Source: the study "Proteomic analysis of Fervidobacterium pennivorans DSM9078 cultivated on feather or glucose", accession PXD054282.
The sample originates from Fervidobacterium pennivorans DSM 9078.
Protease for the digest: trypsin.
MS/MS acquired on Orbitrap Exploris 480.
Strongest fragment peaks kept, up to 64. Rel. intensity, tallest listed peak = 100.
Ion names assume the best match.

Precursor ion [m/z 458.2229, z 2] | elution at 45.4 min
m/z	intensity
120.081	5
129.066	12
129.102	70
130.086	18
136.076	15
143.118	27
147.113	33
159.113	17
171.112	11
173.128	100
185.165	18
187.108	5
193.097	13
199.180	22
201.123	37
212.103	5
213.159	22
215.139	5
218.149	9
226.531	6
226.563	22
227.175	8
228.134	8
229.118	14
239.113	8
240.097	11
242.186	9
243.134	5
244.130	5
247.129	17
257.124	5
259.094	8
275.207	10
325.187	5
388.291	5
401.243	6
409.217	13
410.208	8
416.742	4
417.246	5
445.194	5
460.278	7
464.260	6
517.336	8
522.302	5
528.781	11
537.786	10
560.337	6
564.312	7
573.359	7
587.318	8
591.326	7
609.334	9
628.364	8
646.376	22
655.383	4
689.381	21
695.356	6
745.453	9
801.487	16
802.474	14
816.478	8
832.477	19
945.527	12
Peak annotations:
- 147.11: y1+ +K
- 417.25: y4+ +GNV
- 564.31: y5+ +F
- 695.36: y6+ +M
- 129.10: y1-H2O+
- 130.09: y1-NH3+
- 193.10: a2+
- 120.08: imm F
- 136.08: imm Y
Best hit: GYMFGNVK (high)
Mods: none; Matched intensity: 20%; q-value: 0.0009; From protein: P-loop-containing kinase (Ferpe_1470, H9UDE6); Protein positions: 60-67; Taxon: Fervidobacterium pennivorans